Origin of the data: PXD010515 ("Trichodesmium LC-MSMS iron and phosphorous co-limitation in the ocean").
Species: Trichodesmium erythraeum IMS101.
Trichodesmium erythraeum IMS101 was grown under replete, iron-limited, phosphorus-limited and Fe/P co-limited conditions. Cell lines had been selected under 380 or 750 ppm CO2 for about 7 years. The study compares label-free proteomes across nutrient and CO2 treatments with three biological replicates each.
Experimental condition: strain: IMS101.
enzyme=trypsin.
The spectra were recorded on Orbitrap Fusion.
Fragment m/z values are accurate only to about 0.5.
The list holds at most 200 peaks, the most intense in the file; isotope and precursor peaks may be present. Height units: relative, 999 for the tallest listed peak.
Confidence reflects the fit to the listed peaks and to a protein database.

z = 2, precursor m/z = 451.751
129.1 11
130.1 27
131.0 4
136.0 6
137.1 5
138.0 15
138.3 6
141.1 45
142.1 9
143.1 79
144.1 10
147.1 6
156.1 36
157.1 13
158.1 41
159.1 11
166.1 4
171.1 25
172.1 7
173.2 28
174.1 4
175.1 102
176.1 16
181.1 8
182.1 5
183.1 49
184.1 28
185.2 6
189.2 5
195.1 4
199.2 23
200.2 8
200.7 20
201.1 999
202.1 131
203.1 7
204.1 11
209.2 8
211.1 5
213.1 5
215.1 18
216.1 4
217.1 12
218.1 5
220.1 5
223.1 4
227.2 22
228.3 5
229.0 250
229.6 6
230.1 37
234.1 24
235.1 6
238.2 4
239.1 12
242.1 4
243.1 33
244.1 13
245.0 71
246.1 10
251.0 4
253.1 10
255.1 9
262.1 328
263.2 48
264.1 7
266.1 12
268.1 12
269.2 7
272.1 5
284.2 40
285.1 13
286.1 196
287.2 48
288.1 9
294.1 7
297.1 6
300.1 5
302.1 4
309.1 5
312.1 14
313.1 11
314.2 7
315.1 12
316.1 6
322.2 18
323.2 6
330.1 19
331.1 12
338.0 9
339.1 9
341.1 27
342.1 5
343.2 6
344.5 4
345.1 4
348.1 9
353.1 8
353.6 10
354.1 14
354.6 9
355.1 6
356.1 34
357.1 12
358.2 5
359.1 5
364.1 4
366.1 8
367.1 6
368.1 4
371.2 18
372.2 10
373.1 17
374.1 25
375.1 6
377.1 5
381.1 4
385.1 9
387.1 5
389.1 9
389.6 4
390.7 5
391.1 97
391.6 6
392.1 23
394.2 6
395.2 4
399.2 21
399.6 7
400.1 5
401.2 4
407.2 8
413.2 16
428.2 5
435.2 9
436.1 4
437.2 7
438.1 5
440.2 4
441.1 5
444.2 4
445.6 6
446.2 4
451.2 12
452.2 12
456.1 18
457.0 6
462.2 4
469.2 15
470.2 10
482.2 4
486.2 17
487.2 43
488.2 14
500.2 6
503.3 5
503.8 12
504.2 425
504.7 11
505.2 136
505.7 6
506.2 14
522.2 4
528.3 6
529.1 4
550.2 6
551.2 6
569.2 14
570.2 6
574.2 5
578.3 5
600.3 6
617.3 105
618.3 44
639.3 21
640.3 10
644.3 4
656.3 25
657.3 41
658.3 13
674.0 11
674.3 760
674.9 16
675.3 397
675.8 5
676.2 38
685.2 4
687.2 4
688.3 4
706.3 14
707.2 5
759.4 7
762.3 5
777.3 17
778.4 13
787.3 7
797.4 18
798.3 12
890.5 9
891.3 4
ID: DLGILESR
Est. probability: 0.99
PTMs: none; Monoisotopic mass: 901.4869 Da; Share of listed intensity explained: 58%; Bonds covered: 6 of 7; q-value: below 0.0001; Observed mass: 901.487 Da
Ions assigned: [(158.1, "y1-NH3"), (175.1, "y1"), (201.1, "a2"), (229.0, "b2"), (245.0, "y2-NH3"), (262.1, "y2"), (286.1, "b3"), (374.1, "y3-NH3"), (375.1, "y3-NH3 isotope"), (391.1, "y3"), (399.2, "b4"), (487.2, "y4-NH3"), (488.2, "y4-NH3 isotope"), (504.2, "y4"), (617.3, "y5"), (618.3, "y5 isotope"), (656.3, "y6-H2O"), (657.3, "y6-NH3"), (658.3, "y6-NH3 isotope"), (674.3, "y6")]